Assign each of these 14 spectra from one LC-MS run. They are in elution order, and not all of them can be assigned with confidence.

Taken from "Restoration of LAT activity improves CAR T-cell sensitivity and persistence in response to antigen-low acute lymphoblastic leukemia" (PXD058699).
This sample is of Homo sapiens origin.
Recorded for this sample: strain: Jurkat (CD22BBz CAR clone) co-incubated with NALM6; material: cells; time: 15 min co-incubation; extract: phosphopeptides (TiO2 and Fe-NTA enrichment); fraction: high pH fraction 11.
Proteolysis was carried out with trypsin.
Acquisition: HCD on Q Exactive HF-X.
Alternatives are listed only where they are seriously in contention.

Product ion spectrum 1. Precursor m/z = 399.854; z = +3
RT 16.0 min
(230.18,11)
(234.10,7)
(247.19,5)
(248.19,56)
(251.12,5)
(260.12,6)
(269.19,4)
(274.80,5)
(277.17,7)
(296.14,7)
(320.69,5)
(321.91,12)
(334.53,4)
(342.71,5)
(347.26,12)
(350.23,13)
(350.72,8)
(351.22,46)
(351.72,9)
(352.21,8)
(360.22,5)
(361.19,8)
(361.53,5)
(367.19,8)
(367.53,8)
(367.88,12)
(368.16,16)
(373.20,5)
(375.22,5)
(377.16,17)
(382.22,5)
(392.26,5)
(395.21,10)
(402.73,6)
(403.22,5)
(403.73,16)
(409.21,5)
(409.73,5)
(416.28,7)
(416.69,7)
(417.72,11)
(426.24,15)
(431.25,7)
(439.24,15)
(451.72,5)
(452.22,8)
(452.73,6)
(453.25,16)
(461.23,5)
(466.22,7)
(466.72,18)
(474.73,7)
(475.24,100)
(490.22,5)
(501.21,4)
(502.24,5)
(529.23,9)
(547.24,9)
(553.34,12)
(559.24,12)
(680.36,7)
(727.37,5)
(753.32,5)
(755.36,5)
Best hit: GHTGGHHS(ph)PVK(+4) (confidence 98%)
Elemental formula: C47H69[2H]4N18O17P; Backbone bonds with an ion: 4 of 10; Order not shown by the fragments: G1-H2, G4-H6, H7-S8, P9-K11
Labelled peaks:
  277.17 y5-H3PO4²⁺
  296.14 b3
  347.26 y3
  367.19 prec-H3PO4³⁺
  367.53 prec-H3PO4³⁺ iso1
  377.16 b8-H3PO4²⁺
  402.73 y8-H3PO4²⁺
  416.28 y4-H3PO4
  451.72 y8²⁺
  453.25 y9-H3PO4²⁺
  502.24 y9²⁺
  529.23 b6-H2O
  547.24 b6
  553.34 y5-H3PO4
  753.32 b8-H3PO4

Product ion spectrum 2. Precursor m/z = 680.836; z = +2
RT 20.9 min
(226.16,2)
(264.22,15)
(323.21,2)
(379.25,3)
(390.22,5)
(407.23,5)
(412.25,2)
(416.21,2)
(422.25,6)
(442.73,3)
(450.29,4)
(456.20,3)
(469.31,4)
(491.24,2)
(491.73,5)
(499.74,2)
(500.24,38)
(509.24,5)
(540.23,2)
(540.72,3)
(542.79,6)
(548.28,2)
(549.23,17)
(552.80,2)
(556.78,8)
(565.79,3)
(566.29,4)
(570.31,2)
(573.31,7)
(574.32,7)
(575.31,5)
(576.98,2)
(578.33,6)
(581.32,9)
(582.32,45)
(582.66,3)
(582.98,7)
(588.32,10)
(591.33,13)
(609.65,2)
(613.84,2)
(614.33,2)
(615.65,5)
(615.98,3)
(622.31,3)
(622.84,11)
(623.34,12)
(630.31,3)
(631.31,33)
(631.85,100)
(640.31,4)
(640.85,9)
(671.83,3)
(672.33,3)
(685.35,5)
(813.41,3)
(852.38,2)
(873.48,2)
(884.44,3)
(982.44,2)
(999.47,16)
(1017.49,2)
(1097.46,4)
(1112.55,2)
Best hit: R(+6)SAS(ph)ASHQADIK(+4) (confidence 70%); else R(+6)S(ph)ASASHQADIK(+4) (confidence 25%); else R(+6)SASAS(ph)HQADIK(+4) (confidence 5%)
These differ only in where the modification sits.
Labelled peaks, taking the likeliest candidate:
  264.22 y2
  379.25 y3
  390.22 b4-H3PO4
  442.73 b9-H3PO4²⁺
  450.29 y4
  456.20 b8²⁺
  500.24 b10-H3PO4²⁺
  540.23 b10-H2O²⁺
  540.72 b10-NH3²⁺
  549.23 b10²⁺
  556.78 b11-H3PO4²⁺
  631.85 prec-H3PO4²⁺
  671.83 prec-H2O²⁺
  672.33 prec-NH3²⁺
  685.35 b7-H3PO4
  813.41 b8-H3PO4
  873.48 y8
  884.44 b9-H3PO4
  999.47 b10-H3PO4
  1097.46 b10
  1112.55 b11-H3PO4

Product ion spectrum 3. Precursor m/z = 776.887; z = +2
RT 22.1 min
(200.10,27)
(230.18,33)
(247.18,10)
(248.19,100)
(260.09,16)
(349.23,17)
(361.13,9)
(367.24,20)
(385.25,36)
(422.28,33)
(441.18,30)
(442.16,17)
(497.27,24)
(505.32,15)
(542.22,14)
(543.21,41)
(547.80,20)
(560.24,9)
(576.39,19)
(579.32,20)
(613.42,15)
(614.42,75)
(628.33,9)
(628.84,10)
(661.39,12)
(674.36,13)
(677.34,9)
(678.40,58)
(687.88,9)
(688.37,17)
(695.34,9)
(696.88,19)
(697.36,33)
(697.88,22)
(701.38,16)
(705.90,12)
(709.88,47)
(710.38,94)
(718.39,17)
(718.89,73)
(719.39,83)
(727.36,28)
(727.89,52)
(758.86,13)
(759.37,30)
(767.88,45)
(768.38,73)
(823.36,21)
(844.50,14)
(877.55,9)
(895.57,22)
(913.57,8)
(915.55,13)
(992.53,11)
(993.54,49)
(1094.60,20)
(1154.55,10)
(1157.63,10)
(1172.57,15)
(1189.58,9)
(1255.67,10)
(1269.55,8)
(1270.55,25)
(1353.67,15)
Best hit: QASGDTPTT(ph)PK(+4)HPK(+4) (confidence 70%); else QASGDTPT(ph)TPK(+4)HPK(+4) (confidence 5%); else none of these (confidence 25%)
These differ only in where the modification sits.
Labelled peaks, taking the likeliest candidate:
  200.10 b2
  230.18 y2-H2O
  248.19 y2
  260.09 internal-SGD
  361.13 internal-SGDT
  367.24 y3-H2O
  385.25 y3
  441.18 b5-H2O
  442.16 b5-NH3
  497.27 y8²⁺
  542.22 b6-H2O
  543.21 b6-NH3
  547.80 y9²⁺
  560.24 b6
  614.42 y5
  677.34 y12²⁺
  727.89 prec-H3PO4²⁺
  767.88 prec-H2O²⁺
  768.38 prec-NH3²⁺
  895.57 y8-H3PO4
  993.54 y8
  1094.60 y9
  1353.67 y12

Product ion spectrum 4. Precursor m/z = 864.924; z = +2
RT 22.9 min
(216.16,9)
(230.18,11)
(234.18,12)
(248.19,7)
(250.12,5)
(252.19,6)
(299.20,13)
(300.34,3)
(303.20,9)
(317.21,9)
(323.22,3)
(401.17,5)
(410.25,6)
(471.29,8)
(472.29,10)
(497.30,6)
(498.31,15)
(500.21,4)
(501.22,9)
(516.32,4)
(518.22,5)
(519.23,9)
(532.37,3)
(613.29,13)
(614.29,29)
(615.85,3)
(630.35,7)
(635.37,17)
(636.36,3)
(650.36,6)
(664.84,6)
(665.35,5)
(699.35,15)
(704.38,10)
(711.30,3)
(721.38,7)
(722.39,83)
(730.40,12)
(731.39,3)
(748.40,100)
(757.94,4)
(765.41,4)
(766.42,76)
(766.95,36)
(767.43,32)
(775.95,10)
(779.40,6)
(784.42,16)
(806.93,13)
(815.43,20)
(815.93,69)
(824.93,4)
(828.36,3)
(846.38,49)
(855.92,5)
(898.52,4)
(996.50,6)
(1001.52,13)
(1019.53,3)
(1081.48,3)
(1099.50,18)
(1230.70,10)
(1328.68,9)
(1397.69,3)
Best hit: TK(+4)S(ph)PK(+4)PAES(ph)PQSATK(+4) (confidence 99%)
Elemental formula: C66H103[2H]12N19O30P2; Backbone bonds with an ion: 7 of 14; Order not shown by the fragments: T1-K2, P4-K5, P6-S9, P10-Q11, T14-K15
Labelled peaks:
  216.16 b2-H2O
  234.18 b2
  252.19 y2
  303.20 b3-H3PO4
  323.22 y3
  401.17 b3
  410.25 y4
  532.37 b5-H3PO4
  615.85 y12-H3PO4²⁺
  630.35 b5
  635.37 y6
  664.84 y12²⁺
  699.35 y13-H3PO4²⁺
  704.38 y7-H3PO4
  765.41 y14-H3PO4²⁺
  815.93 prec-H3PO4²⁺
  855.92 prec-H2O²⁺
  996.50 b9-H3PO4
  1001.52 y10-H3PO4
  1081.48 y10-H2O
  1099.50 y10
  1230.70 y12-H3PO4
  1328.68 y12
  1397.69 y13-H3PO4

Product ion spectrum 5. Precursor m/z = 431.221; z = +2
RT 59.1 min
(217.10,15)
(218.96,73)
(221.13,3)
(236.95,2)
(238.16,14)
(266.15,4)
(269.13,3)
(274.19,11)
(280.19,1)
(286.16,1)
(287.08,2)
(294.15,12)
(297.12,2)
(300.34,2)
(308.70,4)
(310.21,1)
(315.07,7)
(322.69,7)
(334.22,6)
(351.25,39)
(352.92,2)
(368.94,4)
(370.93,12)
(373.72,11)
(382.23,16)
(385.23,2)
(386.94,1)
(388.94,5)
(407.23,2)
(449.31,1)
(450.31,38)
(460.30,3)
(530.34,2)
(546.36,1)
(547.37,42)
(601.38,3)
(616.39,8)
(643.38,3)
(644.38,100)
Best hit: FS(ph)PVLGR(+6) (confidence 99%)
Elemental formula: C30[13C]6H59N10O12P; Backbone bonds with an ion: 4 of 6; Order not shown by the fragments: F1-S2, G6-R7
Labelled peaks:
  217.10 b2-H3PO4
  221.13 y2-NH3
  238.16 y2
  274.19 y5²⁺
  287.08 a2
  308.70 y6-H3PO4²⁺
  310.21 internal-PVL
  315.07 b2
  334.22 y3-NH3
  351.25 y3
  382.23 prec-H3PO4²⁺
  450.31 y4
  530.34 y5-NH3
  547.37 y5
  616.39 y6-H3PO4

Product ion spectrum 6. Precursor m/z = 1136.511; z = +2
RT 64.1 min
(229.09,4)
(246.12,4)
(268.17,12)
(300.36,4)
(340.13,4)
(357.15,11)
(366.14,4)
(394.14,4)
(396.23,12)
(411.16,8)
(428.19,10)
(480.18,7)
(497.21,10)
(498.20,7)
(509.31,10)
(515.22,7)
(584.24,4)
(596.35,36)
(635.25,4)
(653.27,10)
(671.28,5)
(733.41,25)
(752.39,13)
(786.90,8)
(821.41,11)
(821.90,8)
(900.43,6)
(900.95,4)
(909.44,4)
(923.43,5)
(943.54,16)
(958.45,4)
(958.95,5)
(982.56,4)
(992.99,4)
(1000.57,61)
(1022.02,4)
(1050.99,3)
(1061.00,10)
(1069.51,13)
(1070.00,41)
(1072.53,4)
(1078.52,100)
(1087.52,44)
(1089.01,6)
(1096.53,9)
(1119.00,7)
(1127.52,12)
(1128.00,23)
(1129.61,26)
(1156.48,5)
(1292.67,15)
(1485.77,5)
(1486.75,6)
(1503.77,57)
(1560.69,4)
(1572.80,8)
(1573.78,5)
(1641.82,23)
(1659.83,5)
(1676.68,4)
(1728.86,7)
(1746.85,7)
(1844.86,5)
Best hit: NGGQASSS(ph)PNYEGPLHSLQSR(+6) (confidence 99%)
Elemental formula: C84[13C]6H141N30O37P; Backbone bonds with an ion: 15 of 20; Order not shown by the fragments: N1-G2, S7-S8, P9-N10, P14-L15, S20-R21
Labelled peaks:
  229.09 b3
  268.17 y2
  340.13 b4-NH3
  357.15 b4
  396.23 y3
  411.16 b5-NH3
  428.19 b5
  497.21 b6-H2O
  498.20 b6-NH3
  509.31 y4
  515.22 b6
  584.24 b7-H2O
  596.35 y5
  671.28 b8-H3PO4
  733.41 y6
  752.39 y13²⁺
  786.90 y14-H3PO4²⁺
  909.44 y17-H3PO4²⁺
  943.54 y8
  982.56 y9-H2O
  1000.57 y9
  1050.99 y19²⁺
  1087.52 prec-H3PO4²⁺
  1128.00 prec-NH3²⁺
  1129.61 y10
  1292.67 y11
  1485.77 y13-H2O
  1486.75 y13-NH3
  1503.77 y13
  1572.80 y14-H3PO4
  1659.83 y15-H3PO4
  1676.68 b16
  1746.85 y16-H3PO4

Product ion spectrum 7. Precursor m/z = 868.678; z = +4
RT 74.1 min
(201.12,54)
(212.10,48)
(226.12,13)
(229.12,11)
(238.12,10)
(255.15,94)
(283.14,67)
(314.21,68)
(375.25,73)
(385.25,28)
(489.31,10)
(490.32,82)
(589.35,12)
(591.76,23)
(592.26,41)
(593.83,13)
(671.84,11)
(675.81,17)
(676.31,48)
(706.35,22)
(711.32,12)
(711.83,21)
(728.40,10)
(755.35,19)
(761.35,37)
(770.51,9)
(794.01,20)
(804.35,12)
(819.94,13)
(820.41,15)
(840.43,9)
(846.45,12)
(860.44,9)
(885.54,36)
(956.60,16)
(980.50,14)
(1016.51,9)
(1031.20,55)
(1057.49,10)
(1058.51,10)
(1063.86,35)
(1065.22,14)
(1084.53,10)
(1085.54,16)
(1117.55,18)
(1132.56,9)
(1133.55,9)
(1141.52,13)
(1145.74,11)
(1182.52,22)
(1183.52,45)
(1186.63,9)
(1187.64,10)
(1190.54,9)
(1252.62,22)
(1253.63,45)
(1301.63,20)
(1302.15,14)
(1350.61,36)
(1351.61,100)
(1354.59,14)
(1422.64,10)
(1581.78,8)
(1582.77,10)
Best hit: GPGAPGLAHLQESQAGS(ph)DTDVEEGK(+4)APQAVPLEK(+4) (confidence 15%); else GPGAPGLAHLQES(ph)QAGSDTDVEEGK(+4)APQAVPLEK(+4) (confidence 5%); else GPGAPGLAHLQESQAGSDT(ph)DVEEGK(+4)APQAVPLEK(+4) (confidence 5%); else none of these (confidence 75%)
These differ only in where the modification sits.
Labelled peaks, taking the likeliest candidate:
  212.10 b3
  226.12 internal-PGA
  255.15 a4
  283.14 b4
  490.32 y4
  589.35 internal-PGLAHL
  885.54 y8
  980.50 y19-H3PO4²⁺
  1063.86 y30³⁺

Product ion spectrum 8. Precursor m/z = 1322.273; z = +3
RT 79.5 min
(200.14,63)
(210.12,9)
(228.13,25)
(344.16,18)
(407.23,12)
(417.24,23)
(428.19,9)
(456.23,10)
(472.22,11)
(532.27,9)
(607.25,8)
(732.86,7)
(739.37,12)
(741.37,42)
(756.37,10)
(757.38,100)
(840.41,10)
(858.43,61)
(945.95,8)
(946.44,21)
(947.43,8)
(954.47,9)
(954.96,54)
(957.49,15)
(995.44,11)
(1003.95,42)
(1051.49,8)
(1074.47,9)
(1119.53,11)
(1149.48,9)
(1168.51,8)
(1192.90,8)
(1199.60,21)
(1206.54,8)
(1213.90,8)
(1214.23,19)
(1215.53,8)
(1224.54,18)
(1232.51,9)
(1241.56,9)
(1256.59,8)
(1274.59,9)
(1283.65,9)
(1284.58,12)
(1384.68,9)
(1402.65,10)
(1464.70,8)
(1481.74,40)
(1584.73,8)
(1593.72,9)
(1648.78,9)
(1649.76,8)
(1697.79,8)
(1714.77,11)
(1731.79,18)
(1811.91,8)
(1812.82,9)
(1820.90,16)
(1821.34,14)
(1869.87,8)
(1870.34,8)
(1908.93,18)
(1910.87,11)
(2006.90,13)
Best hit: QVPVM(ox)QGTGMQGASIQGGSQPGGFS(ph)PGQNQVTPQDHEK(+4) (confidence 85%); else none of these (confidence 15%)
Elemental formula: C161H251[2H]4N50O61PS2; Backbone bonds with an ion: 11 of 37; Order not shown by the fragments: Q1-V2, P3-G7, T8-Q20, P21-S25, G27-Q28, N29-Q30, P33-Q34, H36-K38
Labelled peaks:
  200.14 a2
  210.12 b2-H2O
  228.13 b2
  344.16 internal-PVM(ox)
  407.23 b4-NH3
  417.24 y3
  428.19 internal-GQNQ
  472.22 internal-PVM(ox)Q
  532.27 y4
  607.25 internal-PQDHE
  732.86 y13-NH3²⁺
  739.37 y6-H2O
  741.37 y13²⁺
  756.37 b7
  757.38 y6
  840.41 y7-H2O
  858.43 y7
  954.96 y18-H3PO4²⁺
  957.49 y8
  995.44 y18-NH3²⁺
  1003.95 y18²⁺
  1119.53 y22-H3PO4²⁺
  1199.60 y10
  1284.58 b13-NH3
  1384.68 y12
  1464.70 y13-NH3
  1481.74 y13
  1648.78 y33-H3PO4²⁺
  1869.87 y37-H3PO4²⁺
  1908.93 y18-H3PO4
  2006.90 y18

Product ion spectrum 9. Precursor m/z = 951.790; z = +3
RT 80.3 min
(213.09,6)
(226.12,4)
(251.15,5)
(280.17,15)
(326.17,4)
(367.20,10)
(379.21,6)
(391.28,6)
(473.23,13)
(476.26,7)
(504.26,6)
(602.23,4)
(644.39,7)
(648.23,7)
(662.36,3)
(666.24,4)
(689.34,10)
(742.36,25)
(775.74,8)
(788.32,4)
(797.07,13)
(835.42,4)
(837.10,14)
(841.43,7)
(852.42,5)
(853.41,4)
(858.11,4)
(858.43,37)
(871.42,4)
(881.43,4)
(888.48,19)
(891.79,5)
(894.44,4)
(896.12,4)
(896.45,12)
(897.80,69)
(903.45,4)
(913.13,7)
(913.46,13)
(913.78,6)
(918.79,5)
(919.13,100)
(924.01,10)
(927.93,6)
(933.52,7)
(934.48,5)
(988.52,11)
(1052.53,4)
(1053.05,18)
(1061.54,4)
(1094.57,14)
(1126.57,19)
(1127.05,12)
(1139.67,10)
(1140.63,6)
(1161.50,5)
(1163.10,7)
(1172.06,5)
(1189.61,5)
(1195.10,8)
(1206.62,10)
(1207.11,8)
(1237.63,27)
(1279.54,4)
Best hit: S(ph)LPSHM(ox)EEAPNVFQLYQR(+6)PTSASR(+6) (confidence 80%); else SLPS(ph)HM(ox)EEAPNVFQLYQR(+6)PTSASR(+6) (confidence 5%)
These differ only in where the modification sits.
Labelled peaks, taking the likeliest candidate:
  280.17 b3-H3PO4
  367.20 b4-H3PO4
  504.26 b5-H3PO4
  602.23 b5
  858.43 y22³⁺
  888.48 y15²⁺
  896.12 y23³⁺
  896.45 y23³⁺ iso1
  919.13 prec-H3PO4³⁺
  924.01 y16²⁺
  988.52 y17²⁺
  1053.05 y18²⁺
  1094.57 y19-CH4SO²⁺
  1126.57 y19²⁺
  1163.10 y20-CH4SO²⁺
  1195.10 y20²⁺

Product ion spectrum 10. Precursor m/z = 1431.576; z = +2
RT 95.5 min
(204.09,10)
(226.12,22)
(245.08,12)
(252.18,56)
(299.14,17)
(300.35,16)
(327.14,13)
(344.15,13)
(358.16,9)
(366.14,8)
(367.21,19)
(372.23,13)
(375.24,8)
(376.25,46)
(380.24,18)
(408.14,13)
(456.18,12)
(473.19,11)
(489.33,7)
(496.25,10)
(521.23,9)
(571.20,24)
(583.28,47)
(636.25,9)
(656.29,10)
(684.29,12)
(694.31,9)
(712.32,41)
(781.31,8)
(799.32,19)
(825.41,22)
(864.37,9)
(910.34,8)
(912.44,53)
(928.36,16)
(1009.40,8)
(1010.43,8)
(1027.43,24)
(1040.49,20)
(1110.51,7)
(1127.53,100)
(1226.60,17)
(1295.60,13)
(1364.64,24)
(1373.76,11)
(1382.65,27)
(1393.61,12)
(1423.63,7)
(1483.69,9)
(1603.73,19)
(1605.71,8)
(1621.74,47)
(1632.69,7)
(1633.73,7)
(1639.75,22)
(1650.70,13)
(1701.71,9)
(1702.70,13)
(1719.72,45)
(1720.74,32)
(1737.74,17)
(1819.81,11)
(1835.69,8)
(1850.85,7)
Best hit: YYEDLDEVSS(ph)TSS(ph)VSQSLESEDAR(+6) (confidence 75%); else YYEDLDEVS(ph)STSS(ph)VSQSLESEDAR(+6) (confidence 10%)
These differ only in where the modification sits.
Labelled peaks, taking the likeliest candidate:
  245.08 internal-ED
  252.18 y2
  299.14 a2
  327.14 b2
  344.15 internal-DLD
  358.16 internal-EDL
  367.21 y3
  408.14 internal-YED
  456.18 b3
  473.19 internal-EDLD
  496.25 y4
  521.23 internal-YEDL
  571.20 b4
  583.28 y5
  656.29 a5
  684.29 b5
  694.31 y6-H2O
  712.32 y6
  781.31 b6-H2O
  799.32 b6
  825.41 y7
  910.34 b7-H2O
  912.44 y8
  928.36 b7
  1027.43 b8
  1040.49 y9
  1110.51 y10-NH3
  1127.53 y10
  1226.60 y11
  1295.60 y12-H3PO4
  1382.65 y13-H3PO4
  1393.61 y12
  1483.69 y14-H3PO4
  1650.70 y15-H3PO4
  1737.74 y16-H3PO4
  1835.69 y16

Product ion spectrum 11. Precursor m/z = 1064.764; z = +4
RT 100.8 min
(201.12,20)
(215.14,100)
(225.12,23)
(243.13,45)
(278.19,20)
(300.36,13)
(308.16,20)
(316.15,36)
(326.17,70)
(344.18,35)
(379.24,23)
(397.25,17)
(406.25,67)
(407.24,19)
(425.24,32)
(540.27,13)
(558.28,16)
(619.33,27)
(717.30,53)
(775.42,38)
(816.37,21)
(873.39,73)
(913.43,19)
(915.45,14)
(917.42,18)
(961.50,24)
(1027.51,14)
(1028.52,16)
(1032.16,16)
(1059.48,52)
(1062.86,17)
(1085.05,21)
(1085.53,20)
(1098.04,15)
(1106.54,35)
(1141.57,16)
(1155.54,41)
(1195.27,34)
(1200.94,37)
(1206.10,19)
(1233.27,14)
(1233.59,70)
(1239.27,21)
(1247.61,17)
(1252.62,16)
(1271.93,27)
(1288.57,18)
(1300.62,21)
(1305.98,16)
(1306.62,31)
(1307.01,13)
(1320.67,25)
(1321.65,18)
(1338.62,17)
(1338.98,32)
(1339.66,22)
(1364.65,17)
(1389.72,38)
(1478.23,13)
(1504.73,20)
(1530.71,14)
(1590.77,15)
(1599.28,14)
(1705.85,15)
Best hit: ELTVDPTAAGDVR(+6)PIMHHPPNQIDDLETQWGVGSS(ph)PQR(+6) (confidence 75%); else ELTVDPTAAGDVR(+6)PIMHHPPNQIDDLETQWGVGS(ph)SPQR(+6) (confidence 15%)
These differ only in where the modification sits.
Labelled peaks, taking the likeliest candidate:
  201.12 internal-TV
  215.14 a2
  225.12 b2-H2O
  243.13 b2
  316.15 internal-TVD
  326.17 b3-H2O
  344.18 b3
  406.25 y3
  425.24 b4-H2O
  540.27 b5-H2O
  558.28 b5
  619.33 y6-H3PO4
  717.30 y6
  775.42 y8-H3PO4
  816.37 y7
  873.39 y8
  961.50 y9-H3PO4
  1059.48 y9
  1062.86 y27³⁺
  1106.54 y20-H3PO4²⁺
  1155.54 y20²⁺
  1233.59 y33³⁺
  1271.93 y34³⁺
  1288.57 y11
  1338.62 y36³⁺
  1530.71 y13
  1590.77 b29-NH3²⁺
  1599.28 b29²⁺

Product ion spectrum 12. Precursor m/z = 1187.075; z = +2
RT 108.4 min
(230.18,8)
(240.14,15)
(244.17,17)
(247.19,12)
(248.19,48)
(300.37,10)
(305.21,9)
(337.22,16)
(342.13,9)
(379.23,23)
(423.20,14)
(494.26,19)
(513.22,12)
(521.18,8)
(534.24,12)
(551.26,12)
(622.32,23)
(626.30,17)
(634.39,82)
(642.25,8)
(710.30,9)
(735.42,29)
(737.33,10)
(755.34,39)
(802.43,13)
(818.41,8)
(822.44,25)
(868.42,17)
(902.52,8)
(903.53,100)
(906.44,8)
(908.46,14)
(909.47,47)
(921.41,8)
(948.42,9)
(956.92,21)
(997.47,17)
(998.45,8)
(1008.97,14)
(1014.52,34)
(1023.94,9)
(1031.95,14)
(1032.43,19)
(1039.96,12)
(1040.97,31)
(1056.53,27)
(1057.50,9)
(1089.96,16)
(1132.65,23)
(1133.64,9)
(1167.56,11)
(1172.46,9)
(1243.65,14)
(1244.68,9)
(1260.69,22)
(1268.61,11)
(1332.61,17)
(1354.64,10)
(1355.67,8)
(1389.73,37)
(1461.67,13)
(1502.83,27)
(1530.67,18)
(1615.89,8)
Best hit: IETS(ph)C(cam)SLLEQTQPATPSLWK(+4) (confidence 50%); else IET(ph)SC(cam)SLLEQTQPATPSLWK(+4) (confidence 20%); else IETSC(cam)S(ph)LLEQTQPATPSLWK(+4) (confidence 20%)
These differ only in where the modification sits.
Labelled peaks, taking the likeliest candidate:
  337.22 y2
  634.39 y5
  903.53 y8
  1057.50 y18-NH3²⁺
  1132.65 y10
  1243.65 y11-NH3
  1260.69 y11
  1389.73 y12
  1502.83 y13
  1615.89 y14

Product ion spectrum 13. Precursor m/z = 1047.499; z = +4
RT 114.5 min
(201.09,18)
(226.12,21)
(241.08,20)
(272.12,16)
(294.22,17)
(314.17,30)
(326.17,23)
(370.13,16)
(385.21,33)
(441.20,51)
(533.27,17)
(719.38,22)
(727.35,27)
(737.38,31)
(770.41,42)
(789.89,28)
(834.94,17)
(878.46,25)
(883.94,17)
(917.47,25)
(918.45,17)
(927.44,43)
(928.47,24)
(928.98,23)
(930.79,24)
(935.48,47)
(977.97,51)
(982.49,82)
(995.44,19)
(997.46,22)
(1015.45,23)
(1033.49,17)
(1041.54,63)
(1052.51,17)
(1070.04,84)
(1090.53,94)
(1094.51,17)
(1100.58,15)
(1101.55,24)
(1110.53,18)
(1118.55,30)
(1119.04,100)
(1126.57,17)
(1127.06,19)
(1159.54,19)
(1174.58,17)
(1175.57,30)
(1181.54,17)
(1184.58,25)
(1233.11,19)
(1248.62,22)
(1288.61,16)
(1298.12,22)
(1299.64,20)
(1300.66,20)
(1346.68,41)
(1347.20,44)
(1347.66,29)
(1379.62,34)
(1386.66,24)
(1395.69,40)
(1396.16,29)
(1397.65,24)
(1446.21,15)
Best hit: LAEAPSPAPTPS(ph)PTPVEDLGPQTSTSPGR(+6)LS(ph)PDFAEELR(+6) (confidence 65%); else LAEAPSPAPTPS(ph)PTPVEDLGPQTSTS(ph)PGR(+6)LSPDFAEELR(+6) (confidence 10%); else LAEAPS(ph)PAPTPSPTPVEDLGPQTSTSPGR(+6)LS(ph)PDFAEELR(+6) (confidence 5%); else LAEAPSPAPTPSPT(ph)PVEDLGPQTSTSPGR(+6)LS(ph)PDFAEELR(+6) (confidence 5%)
These differ only in where the modification sits.
Labelled peaks, taking the likeliest candidate:
  201.09 internal-AE
  226.12 internal-PQ
  272.12 internal-AEA
  294.22 y2
  314.17 b3
  326.17 internal-PVE
  385.21 b4
  441.20 internal-PVED
  719.38 b8-H2O
  727.35 y19³⁺
  737.38 b8
  770.41 y6
  789.89 y13²⁺
  834.94 y15-H3PO4²⁺
  878.46 y16-H3PO4²⁺
  883.94 y15²⁺
  917.47 b10-H2O
  918.45 y16-H2O²⁺
  927.44 y16²⁺
  928.98 y17-H3PO4²⁺
  930.79 y25³⁺
  935.48 b10
  977.97 y17²⁺
  982.49 y8
  1033.49 y18-NH3²⁺
  1041.54 y19-H3PO4²⁺
  1070.04 y20-H3PO4²⁺
  1090.53 y19²⁺
  1101.55 b12-H3PO4
  1110.53 y20-NH3²⁺
  1119.04 y20²⁺
  1126.57 y21-H3PO4²⁺
  1175.57 y21²⁺
  1181.54 b12-H2O
  1233.11 y22²⁺
  1248.62 y23-H3PO4²⁺
  1288.61 y23-H2O²⁺
  1299.64 b14-H3PO4
  1346.68 y25-H3PO4²⁺
  1379.62 b14-H2O
  1386.66 y25-H2O²⁺
  1395.69 y25²⁺
  1397.65 b14
  1446.21 y26²⁺

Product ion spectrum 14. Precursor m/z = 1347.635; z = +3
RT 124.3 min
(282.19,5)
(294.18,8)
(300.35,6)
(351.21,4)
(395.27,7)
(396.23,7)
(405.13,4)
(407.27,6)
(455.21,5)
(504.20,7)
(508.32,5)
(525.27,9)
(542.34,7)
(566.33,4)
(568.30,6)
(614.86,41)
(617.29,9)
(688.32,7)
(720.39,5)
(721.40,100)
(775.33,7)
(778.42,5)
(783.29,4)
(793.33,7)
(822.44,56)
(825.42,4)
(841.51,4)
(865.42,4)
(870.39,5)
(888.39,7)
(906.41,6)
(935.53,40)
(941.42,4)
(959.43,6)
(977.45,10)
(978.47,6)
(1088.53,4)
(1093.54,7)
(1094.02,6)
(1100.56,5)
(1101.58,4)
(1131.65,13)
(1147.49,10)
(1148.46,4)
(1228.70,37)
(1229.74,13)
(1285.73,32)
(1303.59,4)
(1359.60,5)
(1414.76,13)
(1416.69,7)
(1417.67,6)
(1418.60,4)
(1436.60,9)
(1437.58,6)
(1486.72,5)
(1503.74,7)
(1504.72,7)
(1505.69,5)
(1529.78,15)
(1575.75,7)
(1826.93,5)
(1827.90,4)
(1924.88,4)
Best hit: STTPC(cam)M(ox)VLASEQDPDLELIS(ph)DLDEGPPVLTPVENTR(+6) (confidence 85%); else none of these (confidence 15%)
Elemental formula: C161[13C]6H273N42O67PS2; Backbone bonds with an ion: 15 of 35; Order not shown by the fragments: S1-V7, S10-D13, P14-L22, P27-V28, P31-V32, T35-R36
Labelled peaks:
  282.19 y2
  294.18 internal-PPV
  351.21 internal-GPPV
  396.23 y3
  405.13 internal-PC(cam)M(ox)
  407.27 internal-PPVL
  455.21 internal-PDLE
  504.20 internal-PC(cam)M(ox)V
  508.32 internal-PPVLT
  525.27 y4
  566.33 y10²⁺
  568.30 internal-PDLEL
  614.86 y11²⁺
  688.32 internal-PC(cam)M(ox)VLA
  721.40 y6
  793.33 b7
  822.44 y7
  888.39 b8-H2O
  906.41 b8
  935.53 y8
  959.43 b9-H2O
  977.45 b9
  1131.65 y10
  1228.70 y11
  1285.73 y12
  1414.76 y13
  1418.60 b13-H2O
  1436.60 b13
  1529.78 y14
  1826.93 y17-H3PO4